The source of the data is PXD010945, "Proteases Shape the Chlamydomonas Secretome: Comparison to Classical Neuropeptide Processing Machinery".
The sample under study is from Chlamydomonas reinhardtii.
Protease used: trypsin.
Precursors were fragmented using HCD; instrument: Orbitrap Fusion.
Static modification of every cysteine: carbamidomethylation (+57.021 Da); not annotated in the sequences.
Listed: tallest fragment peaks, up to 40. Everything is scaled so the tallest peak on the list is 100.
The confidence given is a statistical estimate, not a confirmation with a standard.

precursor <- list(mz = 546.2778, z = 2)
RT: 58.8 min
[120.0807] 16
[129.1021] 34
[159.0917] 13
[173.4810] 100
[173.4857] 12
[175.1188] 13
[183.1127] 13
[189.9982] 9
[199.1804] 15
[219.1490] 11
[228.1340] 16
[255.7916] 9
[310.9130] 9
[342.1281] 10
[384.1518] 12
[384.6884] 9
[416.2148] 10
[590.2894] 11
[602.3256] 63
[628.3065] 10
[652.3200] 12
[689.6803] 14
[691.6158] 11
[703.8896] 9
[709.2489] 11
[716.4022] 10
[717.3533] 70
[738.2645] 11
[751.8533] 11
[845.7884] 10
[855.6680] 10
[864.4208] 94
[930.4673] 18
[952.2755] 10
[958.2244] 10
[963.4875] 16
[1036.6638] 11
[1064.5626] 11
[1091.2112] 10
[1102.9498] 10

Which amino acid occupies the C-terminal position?
Arginine, symbol R.

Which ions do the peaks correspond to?
ion	m/z
y1	175.1188
y5	602.3256
y6	717.3533
y7	864.4208
y8	963.4875
b3	228.1340
Imm-F	120.0807

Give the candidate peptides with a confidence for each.
GAVFDGEQLR
Estimated confidence: near certain

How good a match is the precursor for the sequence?
Theoretical m/z = 546.2776, thus error = +0.3 ppm.

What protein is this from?
pyridoxal kinase (CHLRE_03g173800v5, A0A2K3DX85), residues 179 to 188.